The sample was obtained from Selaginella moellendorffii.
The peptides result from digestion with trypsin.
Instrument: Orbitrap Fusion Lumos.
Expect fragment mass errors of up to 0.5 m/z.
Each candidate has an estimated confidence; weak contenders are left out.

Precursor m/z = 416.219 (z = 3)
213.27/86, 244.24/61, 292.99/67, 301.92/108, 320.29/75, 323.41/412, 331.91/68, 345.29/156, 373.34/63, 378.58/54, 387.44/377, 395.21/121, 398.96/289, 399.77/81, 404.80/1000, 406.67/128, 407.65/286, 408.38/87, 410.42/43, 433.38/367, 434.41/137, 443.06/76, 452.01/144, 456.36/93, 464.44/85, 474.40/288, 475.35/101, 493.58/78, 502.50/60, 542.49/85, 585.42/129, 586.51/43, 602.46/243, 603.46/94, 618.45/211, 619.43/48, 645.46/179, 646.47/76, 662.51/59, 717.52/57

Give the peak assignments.
y2 +PK at 244.24; y3 +T at 345.29; y4 +E at 474.40; y5 +Q at 602.46; y5^2 at 301.92; y6 +D at 717.52; y8^2 +IP at 464.44; b2 +YR at 320.29; b3 +I at 433.38; b5 +PD at 645.46; b5^2 at 323.41; b6^2 +Q at 387.44; b7^2 +E at 452.01; y4-18 at 456.36; y5-17 at 585.42; y7-18^2 at 398.96; b3 13C at 434.41; y4 13C at 475.35; y5-17 13C at 586.51; y5 13C at 603.46; b5 13C at 646.47

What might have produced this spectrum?
YRIPDQETPK (99%)

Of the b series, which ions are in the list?
b2, b3, b5, b6 and b7.

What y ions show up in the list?
y2, y3, y4, y5, y6 and y8.

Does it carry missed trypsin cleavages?
1, on the C-terminal side of R2.

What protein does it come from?
Glutamate decarboxylase (SELMODRAFT_444651, D8SBV2), residues 29 to 38 (not unique: other genes encoding it, 1).